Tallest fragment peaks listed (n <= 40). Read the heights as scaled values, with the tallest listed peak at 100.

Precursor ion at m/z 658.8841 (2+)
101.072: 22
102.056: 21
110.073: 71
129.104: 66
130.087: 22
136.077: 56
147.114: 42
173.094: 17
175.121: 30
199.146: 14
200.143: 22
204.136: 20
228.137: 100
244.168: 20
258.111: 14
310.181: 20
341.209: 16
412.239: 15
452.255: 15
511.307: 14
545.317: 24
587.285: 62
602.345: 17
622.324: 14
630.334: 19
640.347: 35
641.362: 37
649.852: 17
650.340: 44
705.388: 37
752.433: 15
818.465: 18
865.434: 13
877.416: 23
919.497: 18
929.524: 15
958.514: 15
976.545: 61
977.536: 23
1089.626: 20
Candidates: {"INIGTIGHVAHGK": "confident, 99%"}
Theoretical neutral mass: 1315.7361 Da; Error: +13.3 ppm; Bonds covered: 9 of 12; Specificity: one end was not made by the enzyme; Residues the ladder does not order: G4-T5, G7-H8, A10-H11
Ion assignments:
147.114,y1
204.136,y2
412.239,y4
511.307,y5
705.388,y7
818.465,y8
976.545,y10
1089.626,y11
545.317,y11^2
602.345,y12^2
228.137,b2
129.104,y1-H2O
130.087,y1-NH3
958.514,y10-H2O
200.143,a2
110.073,imm(H)

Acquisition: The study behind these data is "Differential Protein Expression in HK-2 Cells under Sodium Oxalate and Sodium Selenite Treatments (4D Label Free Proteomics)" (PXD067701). Taxonomy: Homo sapiens. Digested with trypsin. These are HCD spectra acquired on Q Exactive.